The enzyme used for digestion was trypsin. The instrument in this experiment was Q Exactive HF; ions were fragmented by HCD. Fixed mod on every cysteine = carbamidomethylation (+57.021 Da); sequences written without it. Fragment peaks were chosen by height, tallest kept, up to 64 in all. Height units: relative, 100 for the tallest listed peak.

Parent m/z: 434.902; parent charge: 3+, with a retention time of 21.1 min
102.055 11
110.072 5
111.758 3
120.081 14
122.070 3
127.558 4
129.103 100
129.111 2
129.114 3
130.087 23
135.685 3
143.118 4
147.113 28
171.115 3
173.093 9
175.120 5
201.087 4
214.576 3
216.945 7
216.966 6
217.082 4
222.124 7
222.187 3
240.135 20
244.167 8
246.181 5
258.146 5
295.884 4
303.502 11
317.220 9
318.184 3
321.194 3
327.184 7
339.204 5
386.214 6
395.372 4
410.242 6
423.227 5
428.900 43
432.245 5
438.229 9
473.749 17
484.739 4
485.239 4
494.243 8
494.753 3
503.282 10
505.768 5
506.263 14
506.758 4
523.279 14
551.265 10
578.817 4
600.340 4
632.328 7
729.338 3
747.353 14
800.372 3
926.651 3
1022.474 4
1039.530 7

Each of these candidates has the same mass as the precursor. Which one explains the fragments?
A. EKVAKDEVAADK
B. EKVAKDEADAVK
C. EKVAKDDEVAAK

B
Count the b and y ions that match: 8 for A, 11 for B and 7 for C.

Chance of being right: 0.99
Peak annotations: a1 at 102.06 | y1-H2O at 129.10 | y1-NH3 at 130.09 | internal-VA-CO at 143.12 | y1 at 147.11 | internal-VA at 171.12 | internal-EA-CO at 173.09 | internal-EA at 201.09 | b2-H2O at 240.14 | y2 at 246.18 | b2 at 258.15 | y3 at 317.22 | b6-H2O 2+ at 327.18 | b3-H2O at 339.20 | b4-H2O at 410.24 | parent-H2O 3+ at 428.90 | y4 at 432.25 | y8 2+ at 438.23 | y9 2+ at 473.75 | b9-H2O 2+ at 484.74 | b9-NH3 2+ at 485.24 | y5 at 503.28 | y10 2+ at 523.28 | y11-NH3 2+ at 578.82 | y6 at 632.33 | y7-H2O at 729.34 | y7 at 747.35